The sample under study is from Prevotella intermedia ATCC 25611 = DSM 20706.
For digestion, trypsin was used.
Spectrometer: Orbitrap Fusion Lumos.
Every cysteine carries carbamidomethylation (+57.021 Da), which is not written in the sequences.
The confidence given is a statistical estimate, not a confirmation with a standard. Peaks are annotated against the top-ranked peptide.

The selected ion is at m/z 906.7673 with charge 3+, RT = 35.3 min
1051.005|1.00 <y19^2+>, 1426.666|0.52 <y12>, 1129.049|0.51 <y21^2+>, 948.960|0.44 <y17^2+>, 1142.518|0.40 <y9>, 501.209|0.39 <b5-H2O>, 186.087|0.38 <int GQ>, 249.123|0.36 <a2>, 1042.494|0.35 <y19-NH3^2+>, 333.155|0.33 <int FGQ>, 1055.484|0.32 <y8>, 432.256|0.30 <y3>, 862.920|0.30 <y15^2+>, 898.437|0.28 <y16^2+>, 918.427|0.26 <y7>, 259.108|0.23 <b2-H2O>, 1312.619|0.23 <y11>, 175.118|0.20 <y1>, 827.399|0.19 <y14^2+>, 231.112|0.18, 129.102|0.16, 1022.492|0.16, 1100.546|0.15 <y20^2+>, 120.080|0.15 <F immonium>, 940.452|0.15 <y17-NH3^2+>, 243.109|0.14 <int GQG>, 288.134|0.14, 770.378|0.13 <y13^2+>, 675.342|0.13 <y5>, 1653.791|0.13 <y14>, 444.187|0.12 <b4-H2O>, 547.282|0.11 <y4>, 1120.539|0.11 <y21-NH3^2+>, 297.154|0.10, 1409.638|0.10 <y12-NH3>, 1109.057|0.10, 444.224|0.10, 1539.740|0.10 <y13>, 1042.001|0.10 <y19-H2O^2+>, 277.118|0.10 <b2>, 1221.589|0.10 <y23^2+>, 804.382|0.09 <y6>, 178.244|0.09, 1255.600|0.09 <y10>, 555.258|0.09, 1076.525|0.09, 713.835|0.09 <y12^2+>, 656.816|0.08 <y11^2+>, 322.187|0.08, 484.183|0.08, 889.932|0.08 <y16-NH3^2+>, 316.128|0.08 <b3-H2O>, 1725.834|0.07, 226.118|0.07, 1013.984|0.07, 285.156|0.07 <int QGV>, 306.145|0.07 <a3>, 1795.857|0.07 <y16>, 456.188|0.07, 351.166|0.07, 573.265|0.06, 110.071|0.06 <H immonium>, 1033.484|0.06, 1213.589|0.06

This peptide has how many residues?
Residues: 25.

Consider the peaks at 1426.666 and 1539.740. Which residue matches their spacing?
Here the gap is 113.074, a match for leucine or isoleucine (L/I) with its residue mass of 113.084.

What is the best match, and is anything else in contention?
EFGQGVGFTAANINGLSHNEQDKER
Estimated confidence: 99%

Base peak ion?
At m/z 1051.005 the ion is y19^2+, which denotes the last 19 residues (GFTAANINGLSHNEQDKER), charge 2+.

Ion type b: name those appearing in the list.
b2.

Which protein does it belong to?
ATP-dependent Clp protease ATP-binding subunit (CTI16_09790, A0A3R8G7R2), residues 695 to 719; the same sequence is also encoded elsewhere (other genes: 10).

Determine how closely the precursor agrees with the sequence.
Calculation gives m/z 906.7671, hence an error of +0.3 ppm.